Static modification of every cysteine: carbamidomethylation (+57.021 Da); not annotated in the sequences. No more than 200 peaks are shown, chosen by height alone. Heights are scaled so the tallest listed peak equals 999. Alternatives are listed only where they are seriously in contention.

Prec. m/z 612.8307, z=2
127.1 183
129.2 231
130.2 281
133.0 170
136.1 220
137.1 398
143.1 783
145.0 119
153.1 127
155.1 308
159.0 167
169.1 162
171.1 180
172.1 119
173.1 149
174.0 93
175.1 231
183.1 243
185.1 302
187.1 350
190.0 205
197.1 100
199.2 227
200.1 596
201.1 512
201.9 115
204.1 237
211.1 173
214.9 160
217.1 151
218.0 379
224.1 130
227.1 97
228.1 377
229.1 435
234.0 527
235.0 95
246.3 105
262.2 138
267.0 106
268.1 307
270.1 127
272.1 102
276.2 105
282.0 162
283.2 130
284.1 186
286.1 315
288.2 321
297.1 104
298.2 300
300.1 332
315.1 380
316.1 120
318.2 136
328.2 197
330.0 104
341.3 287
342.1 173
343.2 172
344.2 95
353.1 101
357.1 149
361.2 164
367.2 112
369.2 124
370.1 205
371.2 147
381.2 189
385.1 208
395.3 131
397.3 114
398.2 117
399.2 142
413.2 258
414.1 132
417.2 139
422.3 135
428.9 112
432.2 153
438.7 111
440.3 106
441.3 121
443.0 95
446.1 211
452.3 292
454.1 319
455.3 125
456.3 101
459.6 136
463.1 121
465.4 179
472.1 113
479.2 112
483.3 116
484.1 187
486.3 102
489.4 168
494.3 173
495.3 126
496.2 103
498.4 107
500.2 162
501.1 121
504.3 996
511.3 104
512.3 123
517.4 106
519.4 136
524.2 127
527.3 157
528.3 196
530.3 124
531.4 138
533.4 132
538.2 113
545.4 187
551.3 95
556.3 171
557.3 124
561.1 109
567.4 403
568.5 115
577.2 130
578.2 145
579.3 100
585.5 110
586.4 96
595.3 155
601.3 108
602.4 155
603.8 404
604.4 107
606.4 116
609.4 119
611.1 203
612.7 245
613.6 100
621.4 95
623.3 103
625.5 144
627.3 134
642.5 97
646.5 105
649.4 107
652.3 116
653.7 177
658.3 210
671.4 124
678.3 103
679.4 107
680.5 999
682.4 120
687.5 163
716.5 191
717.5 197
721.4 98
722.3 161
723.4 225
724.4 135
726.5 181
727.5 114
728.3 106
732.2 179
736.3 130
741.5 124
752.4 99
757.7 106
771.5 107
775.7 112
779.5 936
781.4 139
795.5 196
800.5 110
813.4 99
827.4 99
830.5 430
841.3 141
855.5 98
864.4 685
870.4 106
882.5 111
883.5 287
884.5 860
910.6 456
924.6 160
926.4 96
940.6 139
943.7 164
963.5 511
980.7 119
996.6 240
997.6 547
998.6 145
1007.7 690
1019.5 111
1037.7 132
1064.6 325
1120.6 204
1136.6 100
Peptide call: CGPMVLDALIK(+8)
Confidence in the match: firm
Could also be: nothing close
Modifications: a heavy SILAC label on K11
Intensity explained: 22%
Order taken from the database: none
Labelled peaks:
* 133.0 = a1
* 137.1 = y1-H2O
* 155.1 = y1
* 200.1 = b2-H2O
* 218.0 = b2
* 297.1 = b3-H2O
* 315.1 = b3
* 381.2 = y3
* 446.1 = b4
* 452.3 = y4
* 504.3 = y9++
* 527.3 = b5-H2O
* 567.4 = y5
* 568.5 = y5 13C
* 603.8 = precursor-H2O++
* 658.3 = b6
* 680.5 = y6
* 779.5 = y7
* 910.6 = y8
* 1007.7 = y9
* 1064.6 = y10

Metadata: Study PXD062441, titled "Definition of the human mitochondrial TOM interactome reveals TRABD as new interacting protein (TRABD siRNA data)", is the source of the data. Biological source: Homo sapiens. The study maps the human mitochondrial TOM complex interactome and identifies TRABD as a new interactor. In this dataset, HEK293 cells were treated with TRABD siRNA or non-targeting siRNA, SILAC labelled, and lysates were mixed to measure the effect of TRABD knockdown on the cellular proteome, in four biological replicates with a label switch. Sample conditions: strain: HEK293 Flp-In T-REx; material: whole cell lysate; medium: SILAC DMEM high glucose with 10% dialyzed FBS; time: 72 h after siRNA transfection; silac mix: TRABD siRNA versus non-targeting siRNA. Digestion of the proteins employed trypsin. The fragmentation method was HCD, and the measurements were made on Orbitrap Ascend. Expect fragment mass errors of up to 0.5 m/z.